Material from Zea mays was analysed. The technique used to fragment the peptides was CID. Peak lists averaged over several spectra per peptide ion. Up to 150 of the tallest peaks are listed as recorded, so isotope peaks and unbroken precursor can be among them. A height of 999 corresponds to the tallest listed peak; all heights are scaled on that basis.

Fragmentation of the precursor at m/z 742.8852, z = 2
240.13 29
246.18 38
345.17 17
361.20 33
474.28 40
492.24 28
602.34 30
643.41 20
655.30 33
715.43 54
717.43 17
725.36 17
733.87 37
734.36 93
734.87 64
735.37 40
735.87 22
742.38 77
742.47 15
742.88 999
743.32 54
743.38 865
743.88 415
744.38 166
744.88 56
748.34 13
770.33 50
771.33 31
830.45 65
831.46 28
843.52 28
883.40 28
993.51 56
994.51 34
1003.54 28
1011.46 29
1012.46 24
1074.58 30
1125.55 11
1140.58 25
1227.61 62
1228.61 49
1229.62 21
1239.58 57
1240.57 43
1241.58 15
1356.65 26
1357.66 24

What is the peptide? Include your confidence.
KESFYDLQLDVK
ID confidence: secure

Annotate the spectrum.
240.13 -> b2-H2O, 246.18 -> y2, 345.17 -> b3, 361.20 -> y3, 474.28 -> y4, 492.24 -> b4, 602.34 -> y5, 655.30 -> b5, 715.43 -> y6, 733.87 -> precursor-H2O 2+, 734.36 -> precursor-NH3 2+, 734.87 -> precursor-NH3 2+ isotope, 735.37 -> precursor-NH3 2+ 2nd isotope, 735.87 -> precursor-NH3 2+ 3rd isotope, 742.88 -> precursor 2+, 743.38 -> precursor 2+ isotope, 743.88 -> precursor 2+ 2nd isotope, 744.38 -> precursor 2+ 3rd isotope, 770.33 -> b6, 771.33 -> b6 isotope, 830.45 -> y7, 831.46 -> y7 isotope, 883.40 -> b7, 993.51 -> y8, 994.51 -> y8 isotope, 1011.46 -> b8, 1012.46 -> b8 isotope, 1140.58 -> y9, 1227.61 -> y10, 1228.61 -> y10 isotope, 1229.62 -> y10 2nd isotope, 1239.58 -> b10, 1240.57 -> b10 isotope, 1241.58 -> b10 2nd isotope, 1356.65 -> y11, 1357.66 -> y11 isotope

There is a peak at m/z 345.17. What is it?
Ion b3 is the peak at m/z 345.17: the first 3 residues (KES), charge 1+.

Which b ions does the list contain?
b3, b4, b5, b6, b7, b8 and b10.